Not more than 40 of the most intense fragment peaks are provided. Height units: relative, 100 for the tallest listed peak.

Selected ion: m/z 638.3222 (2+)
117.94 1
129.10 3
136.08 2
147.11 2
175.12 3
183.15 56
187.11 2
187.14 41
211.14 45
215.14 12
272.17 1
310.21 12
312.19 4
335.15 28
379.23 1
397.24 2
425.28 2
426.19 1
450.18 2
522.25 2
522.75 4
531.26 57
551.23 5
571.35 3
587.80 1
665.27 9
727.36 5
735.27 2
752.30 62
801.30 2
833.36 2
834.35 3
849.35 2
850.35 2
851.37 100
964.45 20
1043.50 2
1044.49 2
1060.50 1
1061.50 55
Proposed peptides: {"TLPIVSNTDC(cam)R": "almost certain"}
Modified residues: carbamidomethylation on C10; Theoretical neutral mass: 1274.6289 Da; Bonds covered: 10 of 10; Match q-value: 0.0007; Source protein: Chymotrypsinogen B (P00767); Taxon: Bos taurus; Neutral mass: 1274.630 Da; Termini: one end was not made by the enzyme
Fragment matches: 175.12 y1, 183.15 internal LP-CO, 187.11 internal VS, 187.14 a2, 211.14 internal LP, 215.14 b2, 310.21 internal PIV, 312.19 b3, 335.15 y2, 397.24 internal PIVS, 425.28 b4, 426.19 y7^2, 450.18 y3, 522.25 y9-H2O^2, 522.75 y9-NH3^2, 531.26 y9^2, 551.23 y4, 587.80 y10^2, 665.27 y5, 735.27 y6-NH3, 752.30 y6, 833.36 y7-H2O, 834.35 y7-NH3, 851.37 y7, 964.45 y8, 1043.50 y9-H2O, 1044.49 y9-NH3, 1061.50 y9

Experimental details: The specimen is from Homo sapiens. Digestion enzyme: trypsin. Spectra were acquired by HCD fragmentation; the instrument was Orbitrap Fusion Lumos.